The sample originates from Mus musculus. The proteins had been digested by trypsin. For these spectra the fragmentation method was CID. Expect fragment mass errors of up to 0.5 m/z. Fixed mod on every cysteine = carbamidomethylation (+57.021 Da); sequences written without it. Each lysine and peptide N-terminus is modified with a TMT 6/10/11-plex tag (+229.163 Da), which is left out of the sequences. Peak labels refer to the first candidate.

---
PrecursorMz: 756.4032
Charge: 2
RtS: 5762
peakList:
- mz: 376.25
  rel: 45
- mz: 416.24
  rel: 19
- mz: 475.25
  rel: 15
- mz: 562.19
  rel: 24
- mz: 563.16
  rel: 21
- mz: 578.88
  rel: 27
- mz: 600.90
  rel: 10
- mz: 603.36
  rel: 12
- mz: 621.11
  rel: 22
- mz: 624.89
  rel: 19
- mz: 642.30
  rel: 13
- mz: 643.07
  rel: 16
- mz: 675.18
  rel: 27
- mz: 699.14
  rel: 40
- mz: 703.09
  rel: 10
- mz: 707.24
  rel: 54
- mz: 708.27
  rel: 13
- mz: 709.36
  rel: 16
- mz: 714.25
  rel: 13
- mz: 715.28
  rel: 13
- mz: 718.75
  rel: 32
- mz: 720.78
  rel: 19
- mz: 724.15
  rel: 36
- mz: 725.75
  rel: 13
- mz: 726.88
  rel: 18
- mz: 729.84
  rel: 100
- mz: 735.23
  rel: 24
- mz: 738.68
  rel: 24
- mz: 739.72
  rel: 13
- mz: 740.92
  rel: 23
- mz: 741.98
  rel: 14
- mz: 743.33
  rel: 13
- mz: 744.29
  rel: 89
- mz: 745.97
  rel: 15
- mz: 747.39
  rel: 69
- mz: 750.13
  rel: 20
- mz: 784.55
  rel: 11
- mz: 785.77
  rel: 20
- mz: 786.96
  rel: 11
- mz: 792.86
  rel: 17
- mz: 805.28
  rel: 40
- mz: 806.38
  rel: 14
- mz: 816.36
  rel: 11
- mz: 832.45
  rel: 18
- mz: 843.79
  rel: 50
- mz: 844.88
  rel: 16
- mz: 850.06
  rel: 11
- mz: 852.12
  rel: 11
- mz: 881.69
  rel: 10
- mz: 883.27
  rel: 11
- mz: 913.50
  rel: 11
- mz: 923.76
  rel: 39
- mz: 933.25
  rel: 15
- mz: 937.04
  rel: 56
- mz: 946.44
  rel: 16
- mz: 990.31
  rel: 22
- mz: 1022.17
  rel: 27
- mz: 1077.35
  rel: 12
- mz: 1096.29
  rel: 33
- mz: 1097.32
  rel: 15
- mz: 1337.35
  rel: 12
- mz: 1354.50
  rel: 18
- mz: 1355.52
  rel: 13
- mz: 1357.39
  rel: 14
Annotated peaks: 805.28 is y6, 933.25 is y7, 1096.29 is y8, 707.24 is b3, 990.31 is b5, 1077.35 is b6, 747.39 is precursor-H2O(2+), 806.38 is y6+i, 1097.32 is y8+i
Call: WYQPWSFLR
Confidence: very high
Mods: only the fixed ones | Chemical formula: C73[13C]4H103N16[15N]O15 | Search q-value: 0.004 | Precursor neutral mass: 1510.792 Da